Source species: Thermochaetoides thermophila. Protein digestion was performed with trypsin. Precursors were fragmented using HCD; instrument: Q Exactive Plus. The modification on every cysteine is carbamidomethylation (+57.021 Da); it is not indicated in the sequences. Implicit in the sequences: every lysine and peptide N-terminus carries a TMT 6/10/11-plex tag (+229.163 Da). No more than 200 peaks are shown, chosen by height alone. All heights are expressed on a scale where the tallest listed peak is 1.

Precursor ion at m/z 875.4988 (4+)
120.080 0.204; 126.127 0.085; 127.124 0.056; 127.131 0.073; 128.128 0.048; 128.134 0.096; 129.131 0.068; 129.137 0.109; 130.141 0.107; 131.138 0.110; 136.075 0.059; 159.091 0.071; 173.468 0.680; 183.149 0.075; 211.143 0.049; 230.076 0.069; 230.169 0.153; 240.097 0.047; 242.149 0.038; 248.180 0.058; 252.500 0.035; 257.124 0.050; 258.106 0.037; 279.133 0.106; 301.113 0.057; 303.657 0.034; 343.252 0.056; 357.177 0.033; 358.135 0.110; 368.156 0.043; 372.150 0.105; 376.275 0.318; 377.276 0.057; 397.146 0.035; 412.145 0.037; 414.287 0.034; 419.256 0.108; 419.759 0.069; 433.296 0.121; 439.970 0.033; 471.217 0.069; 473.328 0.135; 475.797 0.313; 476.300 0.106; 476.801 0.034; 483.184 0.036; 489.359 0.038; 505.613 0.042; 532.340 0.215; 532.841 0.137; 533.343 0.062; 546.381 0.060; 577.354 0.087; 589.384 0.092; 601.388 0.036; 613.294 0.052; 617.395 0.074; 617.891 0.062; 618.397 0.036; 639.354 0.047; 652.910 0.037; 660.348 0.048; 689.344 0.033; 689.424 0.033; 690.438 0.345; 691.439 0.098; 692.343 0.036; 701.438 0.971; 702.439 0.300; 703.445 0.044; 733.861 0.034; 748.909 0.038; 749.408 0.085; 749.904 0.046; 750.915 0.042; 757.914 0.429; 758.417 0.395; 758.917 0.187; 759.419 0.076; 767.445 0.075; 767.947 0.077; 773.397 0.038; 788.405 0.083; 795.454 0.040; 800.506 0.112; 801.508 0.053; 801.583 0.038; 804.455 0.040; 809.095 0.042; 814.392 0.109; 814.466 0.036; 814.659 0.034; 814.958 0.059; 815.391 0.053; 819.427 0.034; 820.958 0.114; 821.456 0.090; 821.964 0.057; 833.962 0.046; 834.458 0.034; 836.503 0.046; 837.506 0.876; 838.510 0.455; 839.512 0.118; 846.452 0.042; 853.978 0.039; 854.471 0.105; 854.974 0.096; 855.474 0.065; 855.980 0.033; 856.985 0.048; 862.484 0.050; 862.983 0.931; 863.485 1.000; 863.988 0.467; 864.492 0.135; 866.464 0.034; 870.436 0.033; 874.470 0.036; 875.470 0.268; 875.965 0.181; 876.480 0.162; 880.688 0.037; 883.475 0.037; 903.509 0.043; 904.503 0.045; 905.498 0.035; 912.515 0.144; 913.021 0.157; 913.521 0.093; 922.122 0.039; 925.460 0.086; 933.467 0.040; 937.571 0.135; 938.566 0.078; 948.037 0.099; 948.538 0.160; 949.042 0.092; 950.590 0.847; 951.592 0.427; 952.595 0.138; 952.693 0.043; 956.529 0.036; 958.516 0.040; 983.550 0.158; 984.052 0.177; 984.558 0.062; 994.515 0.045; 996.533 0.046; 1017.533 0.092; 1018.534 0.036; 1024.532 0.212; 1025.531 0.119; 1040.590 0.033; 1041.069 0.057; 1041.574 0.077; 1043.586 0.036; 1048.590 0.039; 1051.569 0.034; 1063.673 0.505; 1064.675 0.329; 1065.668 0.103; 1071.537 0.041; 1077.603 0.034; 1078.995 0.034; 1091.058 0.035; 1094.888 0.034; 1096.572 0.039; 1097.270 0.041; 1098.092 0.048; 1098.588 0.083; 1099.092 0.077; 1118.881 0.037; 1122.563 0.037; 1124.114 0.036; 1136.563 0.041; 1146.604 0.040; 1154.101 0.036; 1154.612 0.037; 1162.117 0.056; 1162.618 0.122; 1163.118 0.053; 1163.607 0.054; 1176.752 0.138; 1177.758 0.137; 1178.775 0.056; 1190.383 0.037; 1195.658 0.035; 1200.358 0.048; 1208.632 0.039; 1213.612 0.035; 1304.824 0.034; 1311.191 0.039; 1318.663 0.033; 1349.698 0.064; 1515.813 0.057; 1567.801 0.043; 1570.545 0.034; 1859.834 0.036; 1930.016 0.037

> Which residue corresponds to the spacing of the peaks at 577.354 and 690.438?
Gap 113.084: leucine or isoleucine (L/I), residue mass 113.084.

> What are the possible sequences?
IAYLFILLGANDAAVPLPTNHQHVPLDK (prob. 0.99)

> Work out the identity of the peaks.
* 120.080 = imm(F)
* 126.127 = reporter
* 127.124 = reporter
* 127.131 = reporter
* 128.128 = reporter
* 128.134 = reporter
* 129.131 = reporter
* 129.137 = reporter
* 130.141 = reporter
* 131.138 = reporter
* 136.075 = imm(Y)
* 183.149 = internal-PL-CO
* 211.143 = internal-PL
* 230.076 = internal-ND
* 230.169 = tag ion
* 242.149 = internal-LGA
* 258.106 = internal-DAA
* 301.113 = internal-AND
* 343.252 = b1
* 357.177 = internal-DAAV
* 358.135 = internal-GAND
* 372.150 = internal-ANDA
* 376.275 = y1
* 377.276 = y1 M+1
* 414.287 = b2
* 505.613 = y11 3+
* 577.354 = b3
* 660.348 = internal-PLPTNH
* 690.438 = b4
* 691.439 = b4 M+1
* 701.438 = y4
* 702.439 = y4 M+1
* 703.445 = y4 M+2
* 748.909 = y11-H2O 2+
* 749.408 = y11-NH3 2+
* 749.904 = y11-NH3 2+ M+1
* 757.914 = y11 2+
* 758.417 = y11 2+ M+1
* 758.917 = y11 2+ M+2
* 759.419 = y11 2+ M+3
* 800.506 = y5
* 801.508 = y5 M+1
* 837.506 = b5
* 838.510 = b5 M+1
* 839.512 = b5 M+2
* 853.978 = y13-H2O 2+
* 854.471 = y13-NH3 2+
* 854.974 = y13-NH3 2+ M+1
* 855.474 = y13-NH3 2+ M+2
* 855.980 = y13-NH3 2+ M+3
* 862.983 = y13 2+
* 863.485 = y13 2+ M+1
* 863.988 = y13 2+ M+2
* 864.492 = y13 2+ M+3
* 903.509 = y14-H2O 2+
* 912.515 = y14 2+
* 913.021 = y14 2+ M+1
* 913.521 = y14 2+ M+2
* 937.571 = y6
* 938.566 = y6 M+1
* 948.037 = y15 2+
* 948.538 = y15 2+ M+1
* 949.042 = y15 2+ M+2
* 950.590 = b6
* 951.592 = b6 M+1
* 952.595 = b6 M+2
* 983.550 = y16 2+
* 984.052 = y16 2+ M+1
* 984.558 = y16 2+ M+2
* 1041.069 = y17 2+
* 1041.574 = y17 2+ M+1
* 1048.590 = y7-NH3
* 1063.673 = b7
* 1064.675 = b7 M+1
* 1098.092 = y18 2+
* 1098.588 = y18 2+ M+1
* 1099.092 = y18 2+ M+2
* 1162.117 = y20 2+
* 1162.618 = y20 2+ M+1
* 1163.118 = y20 2+ M+2
* 1176.752 = b8
* 1177.758 = b8 M+1
* 1304.824 = b10